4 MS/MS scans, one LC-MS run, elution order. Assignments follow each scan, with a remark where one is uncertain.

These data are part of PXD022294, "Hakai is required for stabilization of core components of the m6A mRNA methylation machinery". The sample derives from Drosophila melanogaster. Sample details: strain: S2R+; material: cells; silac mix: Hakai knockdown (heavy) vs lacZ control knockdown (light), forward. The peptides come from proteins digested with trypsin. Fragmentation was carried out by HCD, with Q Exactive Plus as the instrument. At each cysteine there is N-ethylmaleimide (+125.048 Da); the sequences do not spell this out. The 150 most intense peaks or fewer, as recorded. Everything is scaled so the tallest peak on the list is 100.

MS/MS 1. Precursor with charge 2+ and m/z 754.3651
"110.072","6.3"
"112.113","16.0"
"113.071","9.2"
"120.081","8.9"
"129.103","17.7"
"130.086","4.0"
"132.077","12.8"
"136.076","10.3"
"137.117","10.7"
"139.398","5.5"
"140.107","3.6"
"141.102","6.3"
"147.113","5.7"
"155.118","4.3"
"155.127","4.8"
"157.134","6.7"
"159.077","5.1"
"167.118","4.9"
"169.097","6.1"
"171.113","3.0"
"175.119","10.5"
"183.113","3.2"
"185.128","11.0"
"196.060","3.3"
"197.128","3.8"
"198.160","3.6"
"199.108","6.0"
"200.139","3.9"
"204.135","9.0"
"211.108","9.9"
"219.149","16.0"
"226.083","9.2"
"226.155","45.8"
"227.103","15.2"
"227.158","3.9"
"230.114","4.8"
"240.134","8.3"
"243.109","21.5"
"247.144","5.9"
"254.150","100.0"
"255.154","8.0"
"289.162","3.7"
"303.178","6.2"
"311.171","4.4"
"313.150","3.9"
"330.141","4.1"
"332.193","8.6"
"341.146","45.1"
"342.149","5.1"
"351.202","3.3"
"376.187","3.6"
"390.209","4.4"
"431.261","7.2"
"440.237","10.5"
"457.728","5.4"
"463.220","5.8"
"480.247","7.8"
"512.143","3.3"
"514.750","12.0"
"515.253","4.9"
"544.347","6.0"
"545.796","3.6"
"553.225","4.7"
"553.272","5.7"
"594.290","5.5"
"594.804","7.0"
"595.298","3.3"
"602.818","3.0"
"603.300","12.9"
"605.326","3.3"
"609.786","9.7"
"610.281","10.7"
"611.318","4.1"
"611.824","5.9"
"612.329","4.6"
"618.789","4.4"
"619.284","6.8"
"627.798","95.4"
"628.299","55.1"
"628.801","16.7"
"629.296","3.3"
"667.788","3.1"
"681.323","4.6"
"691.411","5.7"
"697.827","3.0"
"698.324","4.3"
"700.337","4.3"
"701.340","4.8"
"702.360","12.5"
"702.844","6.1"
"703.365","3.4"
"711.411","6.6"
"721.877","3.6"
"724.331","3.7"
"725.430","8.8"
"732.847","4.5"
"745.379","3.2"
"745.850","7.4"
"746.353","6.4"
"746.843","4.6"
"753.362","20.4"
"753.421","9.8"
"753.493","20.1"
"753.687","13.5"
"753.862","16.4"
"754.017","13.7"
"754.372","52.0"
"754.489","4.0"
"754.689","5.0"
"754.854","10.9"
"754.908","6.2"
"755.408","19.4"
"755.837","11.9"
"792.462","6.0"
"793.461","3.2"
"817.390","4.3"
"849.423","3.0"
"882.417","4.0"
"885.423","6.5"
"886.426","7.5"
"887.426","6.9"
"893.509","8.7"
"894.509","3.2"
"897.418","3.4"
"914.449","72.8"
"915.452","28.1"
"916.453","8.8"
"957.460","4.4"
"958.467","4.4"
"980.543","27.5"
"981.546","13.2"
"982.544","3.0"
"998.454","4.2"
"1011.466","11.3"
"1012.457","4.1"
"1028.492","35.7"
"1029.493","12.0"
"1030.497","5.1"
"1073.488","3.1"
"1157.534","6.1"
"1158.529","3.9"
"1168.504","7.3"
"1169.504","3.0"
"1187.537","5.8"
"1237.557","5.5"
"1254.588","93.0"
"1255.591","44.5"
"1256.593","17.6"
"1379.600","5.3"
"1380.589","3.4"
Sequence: (+26)-LNPENPDVYHQR
Confidence: 80%
Ions assigned: y1 175.119 | y2 303.178 | y3 440.237 | y4 603.300 | y6 817.390 | y7 914.449 | y7++ 457.728 | y8 1028.492 | y8++ 514.750 | y9 1157.534 | y10 1254.588 | y10++ 627.798 | b1 140.107 | b2 254.150 | b3 351.202 | b4 480.247 | b5 594.290 | y7-NH3 897.418 | y8-NH3 1011.466 | y10-NH3 1237.557 | y10-H2O++ 618.789 | y10-NH3++ 619.284 | b4-NH3 463.220 | a1 112.113 | a2 226.155 | precursor-NH3++ 745.850 | precursor++ 754.372 | int PE-CO 199.108 | int PE 227.103 | int NPE 341.146 | int PENPD 553.225 | imm. H 110.072 | imm. Y 136.076 | a2 isotope 227.158 | b2 isotope 255.154 | int NPE isotope 342.149 | y8++ isotope 515.253 | b5 isotope 595.298 | y10++ isotope 628.299 | y10++ 2nd isotope 628.801 | y10++ 3rd isotope 629.296 | precursor-NH3++ isotope 746.353 | y7 isotope 915.452 | y7 2nd isotope 916.453 | y8 isotope 1029.493 | y8 2nd isotope 1030.497 | y9 isotope 1158.529 | y10 isotope 1255.591 | y10 2nd isotope 1256.593

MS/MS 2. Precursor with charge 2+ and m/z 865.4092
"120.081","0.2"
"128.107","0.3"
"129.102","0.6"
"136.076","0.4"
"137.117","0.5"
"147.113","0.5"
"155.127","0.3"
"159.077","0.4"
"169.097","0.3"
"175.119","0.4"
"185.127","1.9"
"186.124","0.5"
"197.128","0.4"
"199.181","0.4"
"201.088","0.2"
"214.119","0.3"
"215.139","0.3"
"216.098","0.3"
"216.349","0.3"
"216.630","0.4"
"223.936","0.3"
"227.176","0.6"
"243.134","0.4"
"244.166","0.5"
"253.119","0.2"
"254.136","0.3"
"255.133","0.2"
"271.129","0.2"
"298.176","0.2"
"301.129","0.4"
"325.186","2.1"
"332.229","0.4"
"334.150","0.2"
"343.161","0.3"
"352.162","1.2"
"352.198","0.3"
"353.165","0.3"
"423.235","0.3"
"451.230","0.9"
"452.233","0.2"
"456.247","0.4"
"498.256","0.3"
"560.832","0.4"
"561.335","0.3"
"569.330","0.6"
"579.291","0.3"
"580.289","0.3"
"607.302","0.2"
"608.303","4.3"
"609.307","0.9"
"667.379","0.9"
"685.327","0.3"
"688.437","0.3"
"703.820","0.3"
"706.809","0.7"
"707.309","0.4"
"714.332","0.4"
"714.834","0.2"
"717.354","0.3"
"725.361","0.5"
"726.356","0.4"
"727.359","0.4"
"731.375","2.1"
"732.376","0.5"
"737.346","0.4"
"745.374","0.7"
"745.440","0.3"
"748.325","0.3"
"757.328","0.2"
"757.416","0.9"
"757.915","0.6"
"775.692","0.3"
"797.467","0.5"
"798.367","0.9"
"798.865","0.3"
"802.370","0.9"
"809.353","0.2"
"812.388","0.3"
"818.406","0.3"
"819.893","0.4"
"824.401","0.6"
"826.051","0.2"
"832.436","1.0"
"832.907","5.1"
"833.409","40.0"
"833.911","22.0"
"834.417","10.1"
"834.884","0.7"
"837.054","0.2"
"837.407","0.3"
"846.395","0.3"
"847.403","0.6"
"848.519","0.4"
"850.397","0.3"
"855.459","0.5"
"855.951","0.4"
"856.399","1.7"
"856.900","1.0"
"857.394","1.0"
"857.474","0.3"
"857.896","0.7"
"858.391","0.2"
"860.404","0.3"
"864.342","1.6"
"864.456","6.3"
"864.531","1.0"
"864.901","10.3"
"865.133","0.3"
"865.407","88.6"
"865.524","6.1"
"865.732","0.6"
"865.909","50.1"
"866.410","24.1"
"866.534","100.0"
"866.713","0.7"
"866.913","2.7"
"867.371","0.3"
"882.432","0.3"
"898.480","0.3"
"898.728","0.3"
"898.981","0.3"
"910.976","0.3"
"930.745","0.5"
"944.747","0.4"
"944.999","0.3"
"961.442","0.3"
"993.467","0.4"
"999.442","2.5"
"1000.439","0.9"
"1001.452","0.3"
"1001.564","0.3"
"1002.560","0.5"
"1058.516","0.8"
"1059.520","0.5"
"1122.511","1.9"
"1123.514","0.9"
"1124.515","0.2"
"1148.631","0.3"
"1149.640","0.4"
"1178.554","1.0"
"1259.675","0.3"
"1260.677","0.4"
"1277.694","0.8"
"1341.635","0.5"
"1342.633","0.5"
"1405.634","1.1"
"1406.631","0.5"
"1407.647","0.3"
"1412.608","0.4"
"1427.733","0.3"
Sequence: SAR(+10)PADEFDM(ox)LAQSR(+10)
Confidence: 80%
Ions assigned: y1 185.127 | y6 731.375 | y7 846.395 | y8 993.467 | y9 1122.511 | y12 1405.634 | b2 159.077 | b3 325.186 | b6 608.303 | b7 737.346 | b9 999.442 | y2-NH3 255.133 | y6-CH4SO 667.379 | y9-CH4SO 1058.516 | y12-CH4SO 1341.635 | precursor-CH4SO++ 833.409 | precursor-H2O++ 856.399 | precursor++ 865.407 | imm. F 120.081 | b6 isotope 609.307 | y6 isotope 732.376 | precursor-CH4SO++ isotope 833.911 | precursor-CH4SO++ 2nd isotope 834.417 | precursor-H2O++ isotope 856.900 | precursor-H2O++ 2nd isotope 857.394 | precursor-H2O++ 3rd isotope 857.896 | precursor++ isotope 865.909 | precursor++ 2nd isotope 866.410 | precursor++ 3rd isotope 866.913 | b9 isotope 1000.439 | y9-CH4SO isotope 1059.520 | y9 isotope 1123.514 | y9 2nd isotope 1124.515 | y12-CH4SO isotope 1342.633 | y12 isotope 1406.631

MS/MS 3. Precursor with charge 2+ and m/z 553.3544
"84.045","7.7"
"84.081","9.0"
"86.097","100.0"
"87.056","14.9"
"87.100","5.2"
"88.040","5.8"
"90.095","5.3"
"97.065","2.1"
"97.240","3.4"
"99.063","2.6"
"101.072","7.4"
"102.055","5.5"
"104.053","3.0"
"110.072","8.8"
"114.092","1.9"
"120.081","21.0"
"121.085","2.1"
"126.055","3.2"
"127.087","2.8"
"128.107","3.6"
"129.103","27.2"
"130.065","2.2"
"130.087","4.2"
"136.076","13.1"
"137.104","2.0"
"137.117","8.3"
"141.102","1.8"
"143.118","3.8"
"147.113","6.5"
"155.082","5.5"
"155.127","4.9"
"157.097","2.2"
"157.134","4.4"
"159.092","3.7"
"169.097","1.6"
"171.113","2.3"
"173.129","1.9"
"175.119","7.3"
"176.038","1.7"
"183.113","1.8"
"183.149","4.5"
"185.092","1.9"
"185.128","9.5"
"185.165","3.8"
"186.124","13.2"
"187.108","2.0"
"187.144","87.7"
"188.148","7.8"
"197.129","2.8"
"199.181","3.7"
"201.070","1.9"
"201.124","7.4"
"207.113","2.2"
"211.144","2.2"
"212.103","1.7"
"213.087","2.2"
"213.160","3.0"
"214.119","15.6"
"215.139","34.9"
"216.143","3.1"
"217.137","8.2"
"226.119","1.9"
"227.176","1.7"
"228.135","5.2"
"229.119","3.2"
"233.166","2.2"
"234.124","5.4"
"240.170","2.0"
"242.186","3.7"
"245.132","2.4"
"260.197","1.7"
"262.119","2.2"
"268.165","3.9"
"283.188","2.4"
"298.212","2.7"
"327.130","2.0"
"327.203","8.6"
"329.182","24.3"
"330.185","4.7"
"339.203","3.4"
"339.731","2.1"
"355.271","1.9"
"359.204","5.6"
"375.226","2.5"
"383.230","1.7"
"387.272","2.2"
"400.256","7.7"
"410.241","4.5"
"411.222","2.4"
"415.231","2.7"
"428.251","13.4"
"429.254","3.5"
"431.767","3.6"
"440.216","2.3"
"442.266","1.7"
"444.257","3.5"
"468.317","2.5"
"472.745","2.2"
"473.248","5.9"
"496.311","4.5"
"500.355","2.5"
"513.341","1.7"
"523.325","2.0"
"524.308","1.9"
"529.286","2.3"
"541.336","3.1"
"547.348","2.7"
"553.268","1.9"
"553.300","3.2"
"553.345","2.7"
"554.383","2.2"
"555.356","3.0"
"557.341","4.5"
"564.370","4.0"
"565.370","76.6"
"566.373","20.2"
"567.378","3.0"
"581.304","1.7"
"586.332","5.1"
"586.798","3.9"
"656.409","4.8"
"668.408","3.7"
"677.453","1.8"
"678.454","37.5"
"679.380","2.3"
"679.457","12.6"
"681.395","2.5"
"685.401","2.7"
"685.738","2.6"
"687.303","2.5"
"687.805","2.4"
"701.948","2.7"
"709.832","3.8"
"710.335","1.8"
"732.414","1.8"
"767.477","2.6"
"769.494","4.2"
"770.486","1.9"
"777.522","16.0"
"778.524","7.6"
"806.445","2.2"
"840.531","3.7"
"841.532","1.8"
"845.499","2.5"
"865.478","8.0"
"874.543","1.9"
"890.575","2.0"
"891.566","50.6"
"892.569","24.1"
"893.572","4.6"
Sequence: TLNVLPGLIR(+10)
Confidence: 99%
Ions assigned: y1 185.128 | y2 298.212 | y4 468.317 | y5 565.370 | y5++ 283.188 | y6 678.454 | y6++ 339.731 | y7 777.522 | y8 891.566 | b2 215.139 | b3 329.182 | b4 428.251 | b5 541.336 | y8-NH3 874.543 | b2-H2O 197.129 | b4-H2O 410.241 | b4-NH3 411.222 | b5-H2O 523.325 | b5-NH3 524.308 | a2 187.144 | a4 400.256 | a5 513.341 | int PG-CO 127.087 | int GL-CO 143.118 | int PG 155.082 | int GL 171.113 | int LP-CO 183.149 | int VL-CO 185.165 | int NV-CO 186.124 | int LI-CO 199.181 | int LP 211.144 | int VL 213.160 | int NV 214.119 | int LI 227.176 | int LN 228.135 | int LPG 268.165 | int LNV 327.203 | imm. L/I 86.097 | imm. N 87.056 | imm. L/I isotope 87.100 | a2 isotope 188.148 | b2 isotope 216.143 | b3 isotope 330.185 | b4 isotope 429.254 | y5 isotope 566.373 | y5 2nd isotope 567.378 | y6 isotope 679.457 | y7 isotope 778.524 | y8 isotope 892.569 | y8 2nd isotope 893.572

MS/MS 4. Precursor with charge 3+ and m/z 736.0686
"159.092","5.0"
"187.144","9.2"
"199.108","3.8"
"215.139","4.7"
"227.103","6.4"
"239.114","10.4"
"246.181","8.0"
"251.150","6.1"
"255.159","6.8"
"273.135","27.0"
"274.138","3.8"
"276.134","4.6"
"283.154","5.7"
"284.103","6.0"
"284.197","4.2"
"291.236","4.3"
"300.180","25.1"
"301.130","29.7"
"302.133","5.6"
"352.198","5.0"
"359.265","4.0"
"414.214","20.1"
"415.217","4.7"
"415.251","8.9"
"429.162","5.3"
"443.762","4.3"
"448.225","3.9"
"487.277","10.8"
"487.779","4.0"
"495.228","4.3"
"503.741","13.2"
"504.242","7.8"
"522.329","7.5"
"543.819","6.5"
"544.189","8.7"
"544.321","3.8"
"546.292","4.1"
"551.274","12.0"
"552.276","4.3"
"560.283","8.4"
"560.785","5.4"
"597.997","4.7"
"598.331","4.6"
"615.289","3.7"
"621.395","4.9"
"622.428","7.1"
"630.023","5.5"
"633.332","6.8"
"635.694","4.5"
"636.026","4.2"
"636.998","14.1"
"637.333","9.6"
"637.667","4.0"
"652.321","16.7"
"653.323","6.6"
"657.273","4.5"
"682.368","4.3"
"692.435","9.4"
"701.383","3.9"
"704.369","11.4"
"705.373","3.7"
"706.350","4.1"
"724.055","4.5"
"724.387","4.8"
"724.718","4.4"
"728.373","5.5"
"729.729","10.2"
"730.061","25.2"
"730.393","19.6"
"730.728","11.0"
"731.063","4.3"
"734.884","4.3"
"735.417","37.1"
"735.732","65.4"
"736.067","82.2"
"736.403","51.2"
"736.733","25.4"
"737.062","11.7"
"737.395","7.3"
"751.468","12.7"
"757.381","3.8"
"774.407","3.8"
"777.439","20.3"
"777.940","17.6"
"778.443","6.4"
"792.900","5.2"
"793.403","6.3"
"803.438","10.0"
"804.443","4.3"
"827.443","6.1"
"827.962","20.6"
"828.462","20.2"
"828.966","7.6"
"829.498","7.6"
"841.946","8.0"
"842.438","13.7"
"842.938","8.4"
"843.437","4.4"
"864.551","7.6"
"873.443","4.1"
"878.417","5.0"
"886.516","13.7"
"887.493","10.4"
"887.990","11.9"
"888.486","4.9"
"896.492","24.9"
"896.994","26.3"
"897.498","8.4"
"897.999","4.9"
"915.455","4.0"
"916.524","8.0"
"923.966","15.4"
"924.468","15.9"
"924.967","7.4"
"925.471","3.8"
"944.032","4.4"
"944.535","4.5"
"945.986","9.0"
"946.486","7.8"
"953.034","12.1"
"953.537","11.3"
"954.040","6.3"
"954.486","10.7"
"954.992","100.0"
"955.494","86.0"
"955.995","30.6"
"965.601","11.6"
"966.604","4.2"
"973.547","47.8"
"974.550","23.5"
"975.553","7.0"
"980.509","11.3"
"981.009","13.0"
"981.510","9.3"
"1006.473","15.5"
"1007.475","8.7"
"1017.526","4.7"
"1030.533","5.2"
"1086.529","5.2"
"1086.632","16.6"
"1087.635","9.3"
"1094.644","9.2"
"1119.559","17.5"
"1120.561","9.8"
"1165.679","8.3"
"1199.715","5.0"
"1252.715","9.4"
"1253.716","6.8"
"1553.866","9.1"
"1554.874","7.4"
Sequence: NWLHTPEQLISGHAVYLVK via the M+1 peak
Confidence: 99%
Ions assigned: y2 246.181 | y3 359.265 | y4 522.329 | y5 621.395 | y6 692.435 | y7 829.498 | y7++ 415.251 | y8 886.516 | y8++ 443.762 | y9 973.547 | y9++ 487.277 | y10 1086.632 | y10++ 543.819 | y11 1199.715 | y14 1553.866 | y14++ 777.439 | y15++ 827.962 | y16++ 896.492 | y16+++ 597.997 | y17++ 953.034 | y17+++ 635.694 | b2 301.130 | b3 414.214 | b4 551.274 | b5 652.321 | b7 878.417 | b8 1006.473 | b8++ 503.741 | b9 1119.559 | b9++ 560.283 | b13++ 757.381 | b14++ 792.900 | b15++ 842.438 | b16++ 923.966 | b17++ 980.509 | y16-H2O++ 887.493 | y17-H2O++ 944.032 | b2-NH3 284.103 | b8-NH3++ 495.228 | b16-NH3++ 915.455 | a2 273.135 | precursor-H2O+++ 729.729 | precursor-NH3+++ 730.061 | precursor+++ 735.732 | int TP 199.108 | int PE 227.103 | int HT 239.114 | int LH 251.150 | int LHT 352.198 | imm. W 159.092 | a2 isotope 274.138 | b2 isotope 302.133 | b3 isotope 415.217 | y9++ isotope 487.779 | b8++ isotope 504.242 | y10++ isotope 544.321 | b4 isotope 552.276 | b9++ isotope 560.785 | y16+++ isotope 598.331 | y17+++ isotope 636.026 | b5 isotope 653.323 | precursor-NH3+++ isotope 730.393 | precursor-NH3+++ 2nd isotope 730.728 | precursor-NH3+++ 3rd isotope 731.063 | precursor+++ isotope 736.067 | precursor+++ 2nd isotope 736.403 | precursor+++ 3rd isotope 736.733 | y14++ isotope 777.940 | y14++ 2nd isotope 778.443 | b14++ isotope 793.403 | y15++ isotope 828.462 | y15++ 2nd isotope 828.966 | b15++ isotope 842.938 | b15++ 2nd isotope 843.437 | y16-H2O++ isotope 887.990 | y16-H2O++ 2nd isotope 888.486 | y16++ isotope 896.994 | y16++ 2nd isotope 897.498 | y16++ 3rd isotope 897.999 | b16++ isotope 924.468 | b16++ 2nd isotope 924.967 | b16++ 3rd isotope 925.471 | y17-H2O++ isotope 944.535 | y17++ isotope 953.537 | y17++ 2nd isotope 954.040 | y9 isotope 974.550 | y9 2nd isotope 975.553 | b17++ isotope 981.009 | b17++ 2nd isotope 981.510 | b8 isotope 1007.475 | y10 isotope 1087.635 | b9 isotope 1120.561 | y14 isotope 1554.874